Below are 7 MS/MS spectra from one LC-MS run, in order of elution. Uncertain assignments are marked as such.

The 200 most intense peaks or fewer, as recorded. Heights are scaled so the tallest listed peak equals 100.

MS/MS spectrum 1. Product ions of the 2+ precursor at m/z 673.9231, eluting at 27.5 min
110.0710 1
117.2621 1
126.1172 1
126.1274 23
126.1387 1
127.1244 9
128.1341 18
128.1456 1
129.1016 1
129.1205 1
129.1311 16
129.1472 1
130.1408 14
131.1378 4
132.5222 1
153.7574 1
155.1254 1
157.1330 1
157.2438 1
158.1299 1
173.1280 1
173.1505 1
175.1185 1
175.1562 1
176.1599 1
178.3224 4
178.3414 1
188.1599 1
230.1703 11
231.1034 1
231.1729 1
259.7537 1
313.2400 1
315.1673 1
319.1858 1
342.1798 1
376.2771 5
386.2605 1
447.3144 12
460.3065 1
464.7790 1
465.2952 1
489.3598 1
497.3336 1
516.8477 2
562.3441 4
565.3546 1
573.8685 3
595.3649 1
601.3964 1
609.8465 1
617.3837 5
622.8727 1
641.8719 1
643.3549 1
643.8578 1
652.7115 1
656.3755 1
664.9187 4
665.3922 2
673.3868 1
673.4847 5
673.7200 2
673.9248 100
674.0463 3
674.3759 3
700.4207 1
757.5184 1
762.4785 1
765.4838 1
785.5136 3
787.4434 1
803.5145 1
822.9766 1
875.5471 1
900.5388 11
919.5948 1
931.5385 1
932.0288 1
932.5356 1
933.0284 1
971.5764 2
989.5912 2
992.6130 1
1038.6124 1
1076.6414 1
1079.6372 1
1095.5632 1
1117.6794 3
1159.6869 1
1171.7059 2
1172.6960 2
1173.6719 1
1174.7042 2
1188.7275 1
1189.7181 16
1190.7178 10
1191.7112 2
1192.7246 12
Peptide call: ISNLK(tmt)DAK(tmt)
How sure: 0.99
Chemical formula: C54[13C]8H109N13[15N]2O17
Theoretical neutral mass: 1345.8335 Da
Bond coverage: 7 of 7
Fragment ions:
376.2771 → y1
447.3144 → y2
562.3441 → y3
919.5948 → y4
460.3065 → y4++
516.8477 → y5++
573.8685 → y6++
617.3837 → y7++
315.1673 → b3
785.5136 → b5
900.5388 → b6
971.5764 → b7
565.3546 → y6-NH3++
173.1280 → a2
757.5184 → a5
664.9187 → precursor-H2O++
673.9248 → precursor++
700.4207 → int NLK(tmt)D
230.1703 → cleaved tag
126.1172 → reporter
126.1274 → reporter
127.1244 → reporter
128.1341 → reporter
129.1311 → reporter
130.1408 → reporter
131.1378 → reporter
231.1729 → cleaved tag isotope

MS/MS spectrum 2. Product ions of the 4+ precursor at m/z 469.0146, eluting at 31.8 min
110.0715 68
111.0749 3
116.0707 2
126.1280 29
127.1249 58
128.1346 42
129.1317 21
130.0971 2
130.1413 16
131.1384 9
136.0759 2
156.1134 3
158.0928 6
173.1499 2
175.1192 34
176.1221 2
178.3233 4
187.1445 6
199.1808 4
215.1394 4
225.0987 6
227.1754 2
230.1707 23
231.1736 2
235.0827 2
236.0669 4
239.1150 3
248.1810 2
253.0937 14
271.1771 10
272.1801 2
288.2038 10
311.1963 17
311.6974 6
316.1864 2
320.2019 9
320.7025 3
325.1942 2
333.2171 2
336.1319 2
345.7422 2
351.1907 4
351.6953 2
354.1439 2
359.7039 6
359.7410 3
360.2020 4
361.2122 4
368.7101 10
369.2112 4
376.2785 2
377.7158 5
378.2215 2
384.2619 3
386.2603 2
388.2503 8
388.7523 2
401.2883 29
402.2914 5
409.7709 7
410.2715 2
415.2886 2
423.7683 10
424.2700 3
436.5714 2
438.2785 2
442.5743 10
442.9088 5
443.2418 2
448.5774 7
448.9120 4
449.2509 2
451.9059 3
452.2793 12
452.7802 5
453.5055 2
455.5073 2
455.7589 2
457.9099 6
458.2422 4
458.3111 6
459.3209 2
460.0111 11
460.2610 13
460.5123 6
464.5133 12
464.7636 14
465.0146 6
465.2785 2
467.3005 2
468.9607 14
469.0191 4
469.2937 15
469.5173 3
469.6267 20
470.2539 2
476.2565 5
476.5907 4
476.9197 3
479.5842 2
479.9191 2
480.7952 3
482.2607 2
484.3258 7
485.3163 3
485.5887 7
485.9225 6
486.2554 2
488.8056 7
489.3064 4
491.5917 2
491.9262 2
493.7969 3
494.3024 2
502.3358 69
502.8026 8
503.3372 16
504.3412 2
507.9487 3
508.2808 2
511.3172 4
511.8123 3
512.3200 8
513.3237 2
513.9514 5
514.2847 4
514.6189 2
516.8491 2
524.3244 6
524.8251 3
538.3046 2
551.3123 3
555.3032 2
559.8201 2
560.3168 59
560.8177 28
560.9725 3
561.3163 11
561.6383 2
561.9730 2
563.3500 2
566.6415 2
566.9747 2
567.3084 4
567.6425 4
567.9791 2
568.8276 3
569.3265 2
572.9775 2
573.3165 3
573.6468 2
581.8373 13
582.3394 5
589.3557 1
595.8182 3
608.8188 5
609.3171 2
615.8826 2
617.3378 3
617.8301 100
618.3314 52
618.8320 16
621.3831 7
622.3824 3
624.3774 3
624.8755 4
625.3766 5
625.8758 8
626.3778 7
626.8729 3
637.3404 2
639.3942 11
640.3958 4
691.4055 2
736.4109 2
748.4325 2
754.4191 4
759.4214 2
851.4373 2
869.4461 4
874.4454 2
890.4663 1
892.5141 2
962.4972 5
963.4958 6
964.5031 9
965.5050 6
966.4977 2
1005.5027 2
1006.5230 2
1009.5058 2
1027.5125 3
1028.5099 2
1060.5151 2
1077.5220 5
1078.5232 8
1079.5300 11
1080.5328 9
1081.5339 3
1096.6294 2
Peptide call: (tmt)-MK(tmt)GAGTDDHTLIR
How sure: 0.99
Chemical formula: C74[13C]8H139N21[15N]2O24S
Theoretical neutral mass: 1872.0293 Da
Bond coverage: 12 of 12
Fragment ions:
175.1192 → y1
288.2038 → y2
401.2883 → y3
502.3358 → y4
639.3942 → y5
320.2019 → y5++
754.4191 → y6
377.7158 → y6++
869.4461 → y7
1027.5125 → y9
361.2122 → b1
359.7410 → b2++
388.2503 → b3++
423.7683 → b4++
452.2793 → b5++
502.8026 → b6++
560.3168 → b7++
617.8301 → b8++
457.9099 → b9+++
491.5917 → b10+++
158.0928 → y1-NH3
271.1771 → y2-NH3
384.2619 → y3-NH3
484.3258 → y4-H2O
621.3831 → y5-H2O
311.1963 → y5-H2O++
736.4109 → y6-H2O
368.7101 → y6-H2O++
851.4373 → y7-H2O
1009.5058 → y9-H2O
493.7969 → b6-H2O++
551.3123 → b7-H2O++
608.8188 → b8-H2O++
333.2171 → a1
464.5133 → precursor-H2O++++
464.7636 → precursor-NH3++++
469.0191 → precursor++++
187.1445 → int TL-CO
199.1808 → int LI-CO
215.1394 → int TL
225.0987 → int DH-CO
227.1754 → int LI
239.1150 → int HT
253.0937 → int DH
336.1319 → int DHT-H2O
354.1439 → int DHT
415.2886 → int K(tmt)G
110.0715 → imm H
230.1707 → cleaved tag
126.1280 → reporter
127.1249 → reporter
128.1346 → reporter
129.1317 → reporter
130.1413 → reporter
131.1384 → reporter
111.0749 → imm H isotope
176.1221 → y1 isotope
231.1736 → cleaved tag isotope
272.1801 → y2-NH3 isotope
311.6974 → y5-H2O++ isotope
320.7025 → y5++ isotope
369.2112 → y6-H2O++ isotope
388.7523 → b3++ isotope
402.2914 → y3 isotope
424.2700 → b4++ isotope
452.7802 → b5++ isotope
458.2422 → b9+++ isotope
465.0146 → precursor-NH3++++ isotope
491.9262 → b10+++ isotope
494.3024 → b6-H2O++ isotope
503.3372 → y4 isotope
504.3412 → y4 2nd isotope
560.8177 → b7++ isotope
561.3163 → b7++ 2nd isotope
609.3171 → b8-H2O++ isotope
618.3314 → b8++ isotope
618.8320 → b8++ 2nd isotope
622.3824 → y5-H2O isotope
640.3958 → y5 isotope
1028.5099 → y9 isotope

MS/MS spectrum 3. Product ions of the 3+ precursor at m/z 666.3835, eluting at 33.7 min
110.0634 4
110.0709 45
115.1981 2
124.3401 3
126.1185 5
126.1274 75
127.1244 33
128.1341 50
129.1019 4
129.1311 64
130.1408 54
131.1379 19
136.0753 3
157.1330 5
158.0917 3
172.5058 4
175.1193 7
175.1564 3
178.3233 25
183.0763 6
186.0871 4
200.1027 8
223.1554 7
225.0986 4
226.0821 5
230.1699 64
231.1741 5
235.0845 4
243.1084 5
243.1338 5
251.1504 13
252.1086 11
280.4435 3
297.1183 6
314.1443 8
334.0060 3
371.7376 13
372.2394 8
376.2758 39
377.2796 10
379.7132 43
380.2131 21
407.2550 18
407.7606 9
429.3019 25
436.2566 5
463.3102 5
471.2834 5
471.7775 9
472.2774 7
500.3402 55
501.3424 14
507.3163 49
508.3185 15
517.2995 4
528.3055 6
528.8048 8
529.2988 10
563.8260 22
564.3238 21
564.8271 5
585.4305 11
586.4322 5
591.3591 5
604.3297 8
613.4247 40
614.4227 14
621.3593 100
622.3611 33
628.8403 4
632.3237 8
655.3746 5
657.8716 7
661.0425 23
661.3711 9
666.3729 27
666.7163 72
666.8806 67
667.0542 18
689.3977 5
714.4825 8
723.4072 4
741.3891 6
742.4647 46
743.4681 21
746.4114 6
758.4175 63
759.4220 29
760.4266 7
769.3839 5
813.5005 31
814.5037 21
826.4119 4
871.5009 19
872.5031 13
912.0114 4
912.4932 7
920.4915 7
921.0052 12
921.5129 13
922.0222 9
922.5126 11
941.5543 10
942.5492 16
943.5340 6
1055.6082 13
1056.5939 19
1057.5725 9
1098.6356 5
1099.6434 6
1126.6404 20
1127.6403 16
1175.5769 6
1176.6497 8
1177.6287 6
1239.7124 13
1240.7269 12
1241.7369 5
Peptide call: K(tmt)AALEAQNALHNMK(tmt)
How sure: 0.90
Not ruled out: (tmt)-KAALEAQNALHNMK(tmt) (0.10)
Localization is not certain.
Chemical formula: C81[13C]8H151N23[15N]2O24S
Theoretical neutral mass: 1996.1294 Da
Bond coverage: 12 of 13
Fragment ions under the best match:
376.2758 → y1
507.3163 → y2
621.3593 → y3
758.4175 → y4
379.7132 → y4++
871.5009 → y5
436.2566 → y5++
942.5492 → y6
471.7775 → y6++
1056.5939 → y7
429.3019 → b2
500.3402 → b3
613.4247 → b4
742.4647 → b5
371.7376 → b5++
813.5005 → b6
407.2550 → b6++
941.5543 → b7
471.2834 → b7++
1055.6082 → b8
528.3055 → b8++
1126.6404 → b9
563.8260 → b9++
1239.7124 → b10
604.3297 → y3-NH3
741.3891 → y4-NH3
585.4305 → a4
158.0917 → int NA-CO
186.0871 → int NA
200.1027 → int AQ
223.1554 → int LH-CO
243.1084 → int QN
243.1338 → int LE
251.1504 → int LH
252.1086 → int HN
314.1443 → int AQN
110.0709 → imm H
230.1699 → cleaved tag
126.1185 → reporter
126.1274 → reporter
127.1244 → reporter
128.1341 → reporter
129.1311 → reporter
130.1408 → reporter
131.1379 → reporter
231.1741 → cleaved tag isotope
372.2394 → b5++ isotope
377.2796 → y1 isotope
380.2131 → y4++ isotope
407.7606 → b6++ isotope
472.2774 → y6++ isotope
501.3424 → b3 isotope
508.3185 → y2 isotope
564.3238 → b9++ isotope
564.8271 → b9++ 2nd isotope
586.4322 → a4 isotope
614.4227 → b4 isotope
622.3611 → y3 isotope
743.4681 → b5 isotope
759.4220 → y4 isotope
760.4266 → y4 2nd isotope
814.5037 → b6 isotope
872.5031 → y5 isotope
1127.6403 → b9 isotope

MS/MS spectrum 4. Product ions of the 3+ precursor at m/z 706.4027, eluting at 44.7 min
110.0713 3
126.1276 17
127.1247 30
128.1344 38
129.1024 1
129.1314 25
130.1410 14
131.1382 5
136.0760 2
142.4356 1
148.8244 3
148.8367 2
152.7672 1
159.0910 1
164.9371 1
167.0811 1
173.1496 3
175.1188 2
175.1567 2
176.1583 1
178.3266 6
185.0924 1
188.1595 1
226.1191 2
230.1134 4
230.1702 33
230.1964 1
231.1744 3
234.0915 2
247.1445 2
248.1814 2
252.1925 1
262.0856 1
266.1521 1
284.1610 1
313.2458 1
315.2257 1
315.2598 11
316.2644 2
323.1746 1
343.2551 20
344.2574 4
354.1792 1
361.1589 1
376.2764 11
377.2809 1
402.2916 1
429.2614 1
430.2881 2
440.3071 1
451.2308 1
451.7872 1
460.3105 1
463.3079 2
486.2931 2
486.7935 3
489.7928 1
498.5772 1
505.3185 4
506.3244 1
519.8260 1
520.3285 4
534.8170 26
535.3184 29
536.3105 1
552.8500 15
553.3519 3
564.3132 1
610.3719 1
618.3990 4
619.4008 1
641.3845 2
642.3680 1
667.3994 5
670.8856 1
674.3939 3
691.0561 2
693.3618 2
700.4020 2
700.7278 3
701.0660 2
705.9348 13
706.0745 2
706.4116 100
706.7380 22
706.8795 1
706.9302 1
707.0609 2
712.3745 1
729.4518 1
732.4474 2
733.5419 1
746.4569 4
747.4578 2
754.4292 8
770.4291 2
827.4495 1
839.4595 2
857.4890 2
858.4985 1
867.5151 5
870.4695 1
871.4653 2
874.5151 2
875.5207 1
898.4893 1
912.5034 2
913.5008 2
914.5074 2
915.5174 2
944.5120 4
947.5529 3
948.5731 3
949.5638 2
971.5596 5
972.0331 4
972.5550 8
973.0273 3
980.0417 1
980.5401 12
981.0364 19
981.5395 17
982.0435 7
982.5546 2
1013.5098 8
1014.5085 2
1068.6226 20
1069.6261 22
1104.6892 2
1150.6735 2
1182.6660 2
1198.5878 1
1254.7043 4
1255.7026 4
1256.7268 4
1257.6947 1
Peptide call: (tmt)-K(lac)PNEGADGQWK(tmt)K(tmt)
How sure: 0.40
Fragment ions:
376.2764 → y1
733.5419 → y2
460.3105 → y3++
1104.6892 → y5
552.8500 → y5++
610.3719 → y6++
674.3939 → y8++
430.2881 → b1
641.3845 → b3
770.4291 → b4
827.4495 → b5
898.4893 → b6
1013.5098 → b7
1198.5878 → b9
871.4653 → b11++
402.2916 → a1
700.4020 → precursor-H2O+++
700.7278 → precursor-NH3+++
159.0910 → imm W
230.1702 → cleaved tag
126.1276 → reporter
127.1247 → reporter
128.1344 → reporter
129.1314 → reporter
130.1410 → reporter
131.1382 → reporter
231.1744 → cleaved tag isotope
377.2809 → y1 isotope
553.3519 → y5++ isotope
701.0660 → precursor-NH3+++ isotope
1014.5085 → b7 isotope

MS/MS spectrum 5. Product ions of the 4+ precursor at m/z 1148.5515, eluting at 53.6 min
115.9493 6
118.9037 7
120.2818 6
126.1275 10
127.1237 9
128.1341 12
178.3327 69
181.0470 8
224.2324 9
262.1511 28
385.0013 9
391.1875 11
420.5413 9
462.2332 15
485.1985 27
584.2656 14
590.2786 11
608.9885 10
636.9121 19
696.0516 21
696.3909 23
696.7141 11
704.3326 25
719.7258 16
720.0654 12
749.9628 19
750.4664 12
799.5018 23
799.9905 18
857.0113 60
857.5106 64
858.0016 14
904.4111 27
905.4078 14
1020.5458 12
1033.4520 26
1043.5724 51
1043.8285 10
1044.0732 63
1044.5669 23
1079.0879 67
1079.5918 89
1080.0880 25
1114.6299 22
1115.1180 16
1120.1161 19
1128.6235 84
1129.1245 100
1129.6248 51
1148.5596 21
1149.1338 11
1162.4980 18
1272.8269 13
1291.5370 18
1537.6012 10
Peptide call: (tmt)-K(tmt)AK(tmt)QEPEVN(deam)GGSGDAVPSGNEVSENMEEEAENQAESR
How sure: 0.85
Chemical formula: C179[13C]12H307N50[15N]3O75S
Theoretical neutral mass: 4590.1872 Da
Bond coverage: 14 of 36
Fragment ions:
262.1511 → y2
462.2332 → y4
704.3326 → y6
904.4111 → y8
1033.4520 → y9
1162.4980 → y10
1291.5370 → y11
1272.8269 → b5
636.9121 → b5++
749.9628 → b7++
799.5018 → b8++
857.0113 → b9++
1043.5724 → b14++
696.0516 → b14+++
1079.0879 → b15++
719.7258 → b15+++
1128.6235 → b16++
1120.1161 → b16-NH3++
1148.5596 → precursor++++
485.1985 → int PSGNE
584.2656 → int PSGNEV
126.1275 → reporter
127.1237 → reporter
128.1341 → reporter
696.3909 → b14+++ isotope
720.0654 → b15+++ isotope
750.4664 → b7++ isotope
857.5106 → b9++ isotope
905.4078 → y8 isotope
1044.0732 → b14++ isotope
1044.5669 → b14++ 2nd isotope
1079.5918 → b15++ isotope
1080.0880 → b15++ 2nd isotope
1129.1245 → b16++ isotope
1129.6248 → b16++ 2nd isotope

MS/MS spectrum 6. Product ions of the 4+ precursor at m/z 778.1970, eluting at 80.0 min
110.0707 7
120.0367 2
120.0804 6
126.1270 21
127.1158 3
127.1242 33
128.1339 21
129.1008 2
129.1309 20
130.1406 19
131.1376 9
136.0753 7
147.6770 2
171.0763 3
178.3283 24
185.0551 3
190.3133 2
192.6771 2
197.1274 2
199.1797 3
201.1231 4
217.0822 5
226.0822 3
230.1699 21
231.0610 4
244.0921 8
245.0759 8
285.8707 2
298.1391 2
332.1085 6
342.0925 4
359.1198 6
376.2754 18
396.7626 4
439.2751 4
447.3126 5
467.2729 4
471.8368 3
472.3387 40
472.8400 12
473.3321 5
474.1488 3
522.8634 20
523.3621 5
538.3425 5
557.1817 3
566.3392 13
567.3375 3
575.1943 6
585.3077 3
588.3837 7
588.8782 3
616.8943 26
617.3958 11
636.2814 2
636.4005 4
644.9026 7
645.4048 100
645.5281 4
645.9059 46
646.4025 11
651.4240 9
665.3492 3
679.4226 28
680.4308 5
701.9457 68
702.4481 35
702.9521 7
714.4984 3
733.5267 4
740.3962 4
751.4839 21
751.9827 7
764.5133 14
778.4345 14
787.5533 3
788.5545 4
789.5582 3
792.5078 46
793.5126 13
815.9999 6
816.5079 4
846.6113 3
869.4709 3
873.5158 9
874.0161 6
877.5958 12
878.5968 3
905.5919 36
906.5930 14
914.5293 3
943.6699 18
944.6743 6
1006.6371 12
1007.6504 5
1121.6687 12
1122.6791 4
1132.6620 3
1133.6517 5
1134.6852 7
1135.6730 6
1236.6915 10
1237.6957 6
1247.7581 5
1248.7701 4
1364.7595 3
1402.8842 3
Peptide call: RPNVVLLLTDDQDEVLGGMTPLK(tmt)K(tmt)
How sure: 0.99
Chemical formula: C132[13C]8H239N33[15N]2O41S
Theoretical neutral mass: 3108.7623 Da
Bond coverage: 20 of 23
Fragment ions:
376.2754 → y1
733.5267 → y2
846.6113 → y3
943.6699 → y4
472.3387 → y4++
522.8634 → y5++
588.3837 → y6++
616.8943 → y7++
645.4048 → y8++
1402.8842 → y9
701.9457 → y9++
751.4839 → y10++
815.9999 → y11++
873.5158 → y12++
467.2729 → b4
566.3392 → b5
679.4226 → b6
792.5078 → b7
396.7626 → b7++
905.5919 → b8
1006.6371 → b9
1121.6687 → b10
1236.6915 → b11
1364.7595 → b12
740.3962 → b13++
636.4005 → y8-H2O++
439.2751 → a4
538.3425 → a5
764.5133 → a7
877.5958 → a8
217.0822 → int TD
231.0610 → int DD
244.0921 → int DQ
245.0759 → int DE
332.1085 → int TDD
359.1198 → int DDQ
474.1488 → int DDQD
230.1699 → cleaved tag
126.1270 → reporter
127.1242 → reporter
128.1339 → reporter
129.1309 → reporter
130.1406 → reporter
131.1376 → reporter
472.8400 → y4++ isotope
523.3621 → y5++ isotope
567.3375 → b5 isotope
617.3958 → y7++ isotope
645.9059 → y8++ isotope
646.4025 → y8++ 2nd isotope
680.4308 → b6 isotope
702.4481 → y9++ isotope
702.9521 → y9++ 2nd isotope
751.9827 → y10++ isotope
793.5126 → b7 isotope
816.5079 → y11++ isotope
874.0161 → y12++ isotope
878.5968 → a8 isotope
906.5930 → b8 isotope
944.6743 → y4 isotope
1122.6791 → b10 isotope
1237.6957 → b11 isotope

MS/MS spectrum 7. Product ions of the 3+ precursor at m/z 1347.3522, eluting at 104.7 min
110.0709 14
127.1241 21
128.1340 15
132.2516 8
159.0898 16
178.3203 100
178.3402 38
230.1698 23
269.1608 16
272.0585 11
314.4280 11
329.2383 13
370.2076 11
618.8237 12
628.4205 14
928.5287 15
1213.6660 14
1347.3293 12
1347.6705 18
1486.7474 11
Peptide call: (tmt)-VVSLNGELGDSWIVPLDNLTK(tmt)DDLDEEEDTHL via the M+1 peak
How sure: 0.60
Fragment ions:
269.1608 → y2
370.2076 → y3
329.2383 → b1
628.4205 → b4
928.5287 → b7
1213.6660 → b10
110.0709 → imm H
159.0898 → imm W
230.1698 → cleaved tag
127.1241 → reporter
128.1340 → reporter

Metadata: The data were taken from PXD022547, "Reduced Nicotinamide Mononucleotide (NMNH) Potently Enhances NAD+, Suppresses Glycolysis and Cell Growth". The sample was taken from Homo sapiens. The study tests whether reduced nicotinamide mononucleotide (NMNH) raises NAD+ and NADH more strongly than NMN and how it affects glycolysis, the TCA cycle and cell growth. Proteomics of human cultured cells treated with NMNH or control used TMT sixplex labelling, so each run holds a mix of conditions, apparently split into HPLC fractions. Conditions of this sample: material: cultured cells. Protease for the digest: trypsin. The instrument was Orbitrap Fusion Lumos, and the fragmentation method was HCD.